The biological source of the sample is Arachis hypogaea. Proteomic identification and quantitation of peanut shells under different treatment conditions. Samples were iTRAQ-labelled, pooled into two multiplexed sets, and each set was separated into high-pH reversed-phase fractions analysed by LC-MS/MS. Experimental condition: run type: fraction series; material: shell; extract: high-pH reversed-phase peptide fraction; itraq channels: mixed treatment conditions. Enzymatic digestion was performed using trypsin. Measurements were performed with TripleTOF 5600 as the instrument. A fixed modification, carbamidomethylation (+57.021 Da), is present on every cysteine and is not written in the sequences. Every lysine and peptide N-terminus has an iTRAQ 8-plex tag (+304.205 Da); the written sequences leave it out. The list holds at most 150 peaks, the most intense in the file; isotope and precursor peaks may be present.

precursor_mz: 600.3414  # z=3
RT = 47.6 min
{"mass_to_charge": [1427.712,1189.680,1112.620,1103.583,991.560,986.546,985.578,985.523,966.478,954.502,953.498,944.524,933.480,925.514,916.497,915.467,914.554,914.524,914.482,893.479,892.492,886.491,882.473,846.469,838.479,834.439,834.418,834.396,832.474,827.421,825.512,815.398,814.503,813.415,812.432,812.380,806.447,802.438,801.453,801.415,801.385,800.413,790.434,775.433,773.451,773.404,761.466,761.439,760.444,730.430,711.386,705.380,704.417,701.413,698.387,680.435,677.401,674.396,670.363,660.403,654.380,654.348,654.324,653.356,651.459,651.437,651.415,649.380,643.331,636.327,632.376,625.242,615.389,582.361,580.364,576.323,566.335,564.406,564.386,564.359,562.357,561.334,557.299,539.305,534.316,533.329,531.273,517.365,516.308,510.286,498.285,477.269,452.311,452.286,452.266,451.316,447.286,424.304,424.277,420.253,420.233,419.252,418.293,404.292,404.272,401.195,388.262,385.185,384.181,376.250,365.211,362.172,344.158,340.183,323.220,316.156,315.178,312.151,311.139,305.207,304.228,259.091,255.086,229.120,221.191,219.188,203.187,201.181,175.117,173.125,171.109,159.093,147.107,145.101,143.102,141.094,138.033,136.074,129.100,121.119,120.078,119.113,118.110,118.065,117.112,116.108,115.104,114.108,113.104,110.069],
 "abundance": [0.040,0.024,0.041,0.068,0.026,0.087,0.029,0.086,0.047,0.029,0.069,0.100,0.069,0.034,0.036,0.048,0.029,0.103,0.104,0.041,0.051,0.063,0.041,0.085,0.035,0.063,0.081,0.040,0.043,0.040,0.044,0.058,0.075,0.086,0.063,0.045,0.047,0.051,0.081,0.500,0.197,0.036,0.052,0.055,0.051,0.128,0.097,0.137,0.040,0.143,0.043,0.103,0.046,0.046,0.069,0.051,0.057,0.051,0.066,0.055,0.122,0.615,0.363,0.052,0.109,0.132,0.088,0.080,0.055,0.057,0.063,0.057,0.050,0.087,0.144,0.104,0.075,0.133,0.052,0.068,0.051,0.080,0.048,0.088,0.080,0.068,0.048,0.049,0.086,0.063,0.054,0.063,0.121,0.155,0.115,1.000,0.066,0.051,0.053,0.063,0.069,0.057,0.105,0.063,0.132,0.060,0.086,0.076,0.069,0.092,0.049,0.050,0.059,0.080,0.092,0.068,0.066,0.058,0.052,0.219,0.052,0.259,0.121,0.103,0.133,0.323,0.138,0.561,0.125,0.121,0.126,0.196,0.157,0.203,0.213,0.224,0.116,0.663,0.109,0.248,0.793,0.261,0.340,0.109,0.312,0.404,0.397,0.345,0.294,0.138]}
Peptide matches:
1. FSDFLAYSLK - 99%
Molecular formula: C72[13C]14H131N17[15N]2O22
Monoisotopic mass: 1798.0126 Da
Error: -5.7 ppm
Backbone bonds with an ion: 9 of 9
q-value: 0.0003
Observed mass: 1798.002 Da
Identified fragments: 113.10 reporter ion; 114.11 reporter ion; 115.10 reporter ion; 116.11 reporter ion; 117.11 reporter ion; 118.11 reporter ion; 119.11 reporter ion; 121.12 reporter ion; 136.07 Y immonium; 451.32 y1; 452.29 b1; 539.31 b2; 564.41 y2; 636.33 b3-H2O; 651.44 y3; 654.35 b3; 801.42 b4; 814.50 y4; 914.48 b5; 985.52 b6